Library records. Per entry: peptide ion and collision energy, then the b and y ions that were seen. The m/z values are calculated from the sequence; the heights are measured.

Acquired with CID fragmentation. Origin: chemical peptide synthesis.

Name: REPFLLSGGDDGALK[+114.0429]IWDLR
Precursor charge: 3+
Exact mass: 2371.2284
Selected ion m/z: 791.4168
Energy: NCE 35
mass & RelativeIntensity & annotation \\
286.151 & 70 & b2 \\
288.203 & 850 & y2 \\
295.158 & 10 & y4++ \\
378.724 & 20 & b6++ \\
383.204 & 30 & b3 \\
403.230 & 240 & y3 \\
422.240 & 30 & b7++ \\
450.751 & 30 & b8++ \\
472.769 & 160 & y6++ \\
479.261 & 20 & b9++ \\
529.311 & 200 & y7++ \\
530.272 & 150 & b4 \\
536.775 & 50 & b10++ \\
564.830 & 40 & y8++ \\
589.309 & 1000 & y4 \\
593.341 & 230 & y9++ \\
594.288 & 20 & b11++ \\
622.799 & 120 & b12++ \\
643.356 & 330 & b5 \\
650.854 & 210 & y10++ \\
658.318 & 340 & b13++ \\
702.393 & 960 & y5 \\
708.367 & 50 & y11++ \\
714.859 & 170 & b14++ \\
736.878 & 90 & y12++ \\
756.440 & 640 & b6 \\
765.389 & 130 & y13++ \\
808.905 & 140 & y14++ \\
835.928 & 410 & b15++ \\
843.472 & 330 & b7 \\
865.447 & 90 & y15++ \\
892.471 & 410 & b16++ \\
900.494 & 120 & b8 \\
921.989 & 140 & y16++ \\
944.531 & 750 & y6 \\
957.515 & 120 & b9 \\
985.510 & 170 & b17++ \\
995.523 & 60 & y17++ \\
1043.024 & 510 & b18++ \\
1044.050 & 880 & y18++ \\
1057.615 & 420 & y7 \\
1072.542 & 240 & b10 \\
1099.566 & 260 & b19++ \\
1108.571 & 100 & y19++ \\
1128.652 & 90 & y8 \\
1185.674 & 90 & y9 \\
1187.569 & 320 & b11 \\
1244.591 & 70 & b12 \\
1300.701 & 30 & y10 \\
1315.628 & 300 & b13 \\
1415.728 & 20 & y11 \\
1428.712 & 290 & b14 \\
1472.749 & 10 & y12 \\
1529.771 & 10 & y13 \\
1616.803 & 20 & y14 \\

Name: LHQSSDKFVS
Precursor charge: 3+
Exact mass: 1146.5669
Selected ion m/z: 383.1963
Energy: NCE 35
mass & RelativeIntensity & annotation \\
251.150 & 10 & b2 \\
277.140 & 30 & b5++ \\
334.654 & 20 & b6++ \\
449.219 & 20 & y8++ \\
472.235 & 70 & b8++ \\
480.282 & 10 & y4 \\
521.769 & 1000 & b9++ \\
595.309 & 60 & y5 \\

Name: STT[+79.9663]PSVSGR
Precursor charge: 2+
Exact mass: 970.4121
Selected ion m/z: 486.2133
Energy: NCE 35
mass & RelativeIntensity & annotation \\
175.119 & 10 & y1 \\
189.087 & 170 & b2 \\
232.140 & 30 & y2 \\
301.666 & 40 & y6++ \\
319.172 & 210 & y3 \\
370.101 & 310 & b3 \\
392.173 & 80 & y7++ \\
418.241 & 70 & y4 \\
442.697 & 50 & y8++ \\
467.154 & 20 & b4 \\
505.273 & 50 & y5 \\
554.186 & 10 & b5 \\
602.326 & 1000 & y6 \\
653.254 & 10 & b6 \\
783.340 & 130 & y7 \\

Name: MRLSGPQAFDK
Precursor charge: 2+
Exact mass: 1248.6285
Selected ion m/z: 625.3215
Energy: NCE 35
mass & RelativeIntensity & annotation \\
262.140 & 292 & y2 \\
288.149 & 153 & b2 \\
304.656 & 14 & y5++ \\
321.673 & 42 & b6++ \\
353.182 & 28 & y6++ \\
385.703 & 42 & b7++ \\
401.233 & 139 & b3 \\
409.208 & 417 & y3 \\
421.221 & 208 & b8++ \\
480.245 & 347 & y4 \\
481.751 & 56 & y9++ \\
488.265 & 167 & b4 \\
494.755 & 111 & b9++ \\
545.286 & 278 & b5 \\
552.269 & 56 & b10++ \\
559.801 & 69 & y10++ \\
608.304 & 236 & y5 \\
642.339 & 56 & b6 \\
705.357 & 181 & y6 \\
762.378 & 194 & y7 \\
770.398 & 569 & b7 \\
841.435 & 708 & b8 \\
849.410 & 153 & y8 \\
962.494 & 403 & y9 \\
988.503 & 833 & b9 \\
1103.530 & 1000 & b10 \\

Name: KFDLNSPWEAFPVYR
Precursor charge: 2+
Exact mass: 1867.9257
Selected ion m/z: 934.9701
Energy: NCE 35
mass & RelativeIntensity & annotation \\
276.171 & 10 & b2 \\
338.182 & 40 & y2 \\
391.198 & 70 & b3 \\
437.251 & 20 & y3 \\
504.282 & 50 & b4 \\
534.303 & 520 & y4 \\
582.795 & 40 & y9++ \\
618.325 & 50 & b5 \\
626.311 & 20 & y10++ \\
681.372 & 270 & y5 \\
705.357 & 100 & b6 \\
752.409 & 340 & y6 \\
802.409 & 20 & b7 \\
870.923 & 30 & y14++ \\
881.452 & 140 & y7 \\
988.489 & 40 & b8 \\
1067.531 & 70 & y8 \\
1117.531 & 120 & b9 \\
1164.584 & 1000 & y9 \\
1188.568 & 110 & b10 \\
1251.616 & 490 & y10 \\
1335.637 & 300 & b11 \\
1365.659 & 280 & y11 \\
1478.743 & 170 & y12 \\
1531.758 & 40 & b13 \\
1593.770 & 120 & y13 \\
1694.821 & 40 & b14 \\
1740.838 & 60 & y14 \\